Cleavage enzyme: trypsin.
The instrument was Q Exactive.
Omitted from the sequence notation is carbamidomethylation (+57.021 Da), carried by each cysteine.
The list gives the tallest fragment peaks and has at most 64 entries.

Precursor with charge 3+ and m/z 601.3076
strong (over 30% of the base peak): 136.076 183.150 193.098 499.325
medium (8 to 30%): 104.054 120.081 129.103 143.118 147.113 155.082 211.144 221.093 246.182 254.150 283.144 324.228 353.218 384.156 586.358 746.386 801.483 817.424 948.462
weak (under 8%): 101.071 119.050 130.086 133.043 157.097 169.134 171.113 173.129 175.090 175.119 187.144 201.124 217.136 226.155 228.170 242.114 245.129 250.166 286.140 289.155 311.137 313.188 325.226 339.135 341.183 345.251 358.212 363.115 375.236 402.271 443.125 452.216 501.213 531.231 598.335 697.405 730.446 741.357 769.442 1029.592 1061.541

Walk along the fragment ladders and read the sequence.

For the precursor at m/z 601.3076 in charge state 3+, the neutral mass is 1800.901 Da.

y-ion ladder, read starting at the C-terminus, from H2O plus a proton (19.018):
y1 147.113: +128.095 = K
y2 246.182: +99.069 = V
y3 345.251: +99.069 = V
y4 402.271: +57.020 = G
y5 499.325: +97.054 = P
y6 586.358: +87.033 = S
y7 746.386: +160.028 = C(+57.02)
y8 817.424: +71.038 = A
y9 948.462: +131.038 = M
y10 1061.541: +113.079 = L/I
Gap between the last y ion and the whole peptide (MH+): 740.37 = unidentified residues

The b-ion series, read from the N-terminus, with a start of 1.007 (one proton):
b2 221.093: +220.086 = a gap that could be G + Y
b3 384.156: +163.063 = Y
b 741.357: +357.201 = unidentified residues

Together the steps give (220.086 Da)Y(357.201 Da)LMACSPGVVK, with each open stretch written as its mass. Any L could be I.

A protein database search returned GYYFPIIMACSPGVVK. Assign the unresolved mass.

220.086: GY, 220.085 by calculation
357.201: FPI, 357.205 by calculation
Its calculated mass is 1800.894 Da, and the precursor gives 1800.901.

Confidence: very high, 99%
Identified fragments:
- y1, 147.113
- y2, 246.182
- y3, 345.251
- y3^2, 173.129
- y4, 402.271
- y5, 499.325
- y5^2, 250.166
- y6, 586.358
- y7, 746.386
- y8, 817.424
- y9, 948.462
- y10, 1061.541
- b2, 221.093
- b3, 384.156
- b6, 741.357
- y1-18, 129.103
- y1-17, 130.086
- y2-18, 228.170
- a2, 193.098
- int PG, 155.082
- int GV, 157.097
- int PI-28, 183.150
- int PI, 211.144
- int FP-28, 217.136
- int SPG, 242.114
- int FP, 245.129
- int PGV, 254.150
- int YF-28, 283.144
- int YF, 311.137
- int PII, 324.228
- int SPGV, 341.183
- int PGVV, 353.218
- int FPI, 358.212
- int MAC, 363.115
- imm(M), 104.054
- imm(F), 120.081
- imm(C(cam)), 133.043
- imm(Y), 136.076
Likely interfering peptide: AVDLAELISIR [z=2] - b2 171.113, y1 175.119, b3 286.140, y3 375.236, y6 730.446, y7 801.483, y9 1029.592